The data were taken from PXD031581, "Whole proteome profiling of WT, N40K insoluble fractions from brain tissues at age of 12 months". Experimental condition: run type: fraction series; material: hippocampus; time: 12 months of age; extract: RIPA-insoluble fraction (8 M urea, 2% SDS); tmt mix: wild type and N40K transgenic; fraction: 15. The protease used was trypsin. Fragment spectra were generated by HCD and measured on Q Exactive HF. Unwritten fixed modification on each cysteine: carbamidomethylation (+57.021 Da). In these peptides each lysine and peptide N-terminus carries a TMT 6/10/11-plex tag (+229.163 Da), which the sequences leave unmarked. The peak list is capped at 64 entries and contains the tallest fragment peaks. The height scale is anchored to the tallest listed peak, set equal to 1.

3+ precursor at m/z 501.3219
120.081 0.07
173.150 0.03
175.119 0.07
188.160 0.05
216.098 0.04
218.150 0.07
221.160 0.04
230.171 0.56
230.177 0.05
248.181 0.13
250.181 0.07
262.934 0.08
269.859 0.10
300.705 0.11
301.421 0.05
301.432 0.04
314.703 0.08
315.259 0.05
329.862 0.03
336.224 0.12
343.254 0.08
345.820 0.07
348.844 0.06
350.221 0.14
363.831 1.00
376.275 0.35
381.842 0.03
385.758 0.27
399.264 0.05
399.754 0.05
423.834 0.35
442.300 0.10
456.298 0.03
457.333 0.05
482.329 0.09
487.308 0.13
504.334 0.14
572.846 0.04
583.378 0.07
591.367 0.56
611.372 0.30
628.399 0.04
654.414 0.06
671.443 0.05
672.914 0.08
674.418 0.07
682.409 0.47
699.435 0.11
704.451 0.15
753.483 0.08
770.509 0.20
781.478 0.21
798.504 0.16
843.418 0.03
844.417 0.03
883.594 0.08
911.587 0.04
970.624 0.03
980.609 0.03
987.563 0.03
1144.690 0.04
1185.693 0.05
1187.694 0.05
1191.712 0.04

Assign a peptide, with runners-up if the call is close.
{"IREAVISQK": "high"}

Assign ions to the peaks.
376.275: y1 | 504.334: y2 | 591.367: y3 | 704.451: y4 | 343.254: b1 | 250.181: b2++ | 628.399: b3 | 314.703: b3++ | 699.435: b4 | 350.221: b4++ | 798.504: b5 | 399.754: b5++ | 911.587: b6 | 456.298: b6++ | 487.308: y2-NH3 | 482.329: b2-NH3 | 611.372: b3-NH3 | 682.409: b4-NH3 | 781.478: b5-NH3 | 980.609: b7-H2O | 315.259: a1 | 671.443: a4 | 770.509: a5 | 883.594: a6 | 216.098: internal-SQ | 230.171: whole tag

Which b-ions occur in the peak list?
b1, b2, b3, b4, b5 and b6.

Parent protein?
cGMP-dependent 3',5'-cyclic phosphodiesterase (Pde2a, Q922S4), residues 105 to 113 (not unique: other genes encoding it, 1).

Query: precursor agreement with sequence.
The error is +3.0 ppm relative to the theoretical m/z of 501.3204.